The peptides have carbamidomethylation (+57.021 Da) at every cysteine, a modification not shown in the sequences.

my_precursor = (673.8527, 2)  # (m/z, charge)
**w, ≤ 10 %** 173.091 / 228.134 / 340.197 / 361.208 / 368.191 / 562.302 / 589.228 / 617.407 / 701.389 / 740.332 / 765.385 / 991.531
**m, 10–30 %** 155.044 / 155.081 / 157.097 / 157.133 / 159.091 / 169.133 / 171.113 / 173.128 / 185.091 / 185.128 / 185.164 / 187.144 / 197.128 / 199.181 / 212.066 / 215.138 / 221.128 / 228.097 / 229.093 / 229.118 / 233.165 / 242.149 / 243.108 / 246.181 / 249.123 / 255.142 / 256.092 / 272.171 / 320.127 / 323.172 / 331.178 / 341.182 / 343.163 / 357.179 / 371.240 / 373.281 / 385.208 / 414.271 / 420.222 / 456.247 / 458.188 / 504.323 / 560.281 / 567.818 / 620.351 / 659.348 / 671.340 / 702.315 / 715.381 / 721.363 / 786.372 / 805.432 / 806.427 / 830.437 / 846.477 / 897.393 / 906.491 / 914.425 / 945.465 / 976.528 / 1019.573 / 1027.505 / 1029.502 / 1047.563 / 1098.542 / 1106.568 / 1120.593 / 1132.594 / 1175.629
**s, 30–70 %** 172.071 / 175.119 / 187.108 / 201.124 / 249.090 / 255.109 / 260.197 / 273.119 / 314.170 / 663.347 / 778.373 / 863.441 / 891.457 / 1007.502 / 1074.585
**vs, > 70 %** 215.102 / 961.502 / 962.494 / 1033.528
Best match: DVVAAIDYEVPR
Conf.: almost certain, 99%
PTMs: none | Calculated monoisotopic mass: 1345.6878 Da | Intensity explained: 31% | Backbone bonds with an ion: 9 of 11 | Precursor neutral mass: 1345.691 Da
Identified fragments: y(1) at 175.12, a(2) at 187.11, b(2) at 215.10, internal VAA at 242.15, y(2)-NH3 at 255.14, y(2) at 272.17, b(3) at 314.17, y(3) at 371.24, b(4) at 385.21, b(5) at 456.25, y(5) at 663.35, y(6) at 778.37, y(7) at 891.46, y(8)-NH3 at 945.47, y(8) at 962.49, y(9) at 1033.53, y(10) at 1132.59

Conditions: The biological material was derived from Nicotiana benthamiana. Agroinfiltrated leaves; biotin-labelled proteins enriched on streptavidin beads, or GFP-fusions immunoprecipitated with anti-GFP nanobody beads; on-bead or S-trap trypsin digestion; C18 nanoLC, Q Exactive Plus positive mode, top-10 DDA. Experimental condition: material: leaf; treatment: biotin labelling; time: 2 h; extract: streptavidin enrichment of biotinylated proteins. enzyme=trypsin. The method of fragmentation was HCD.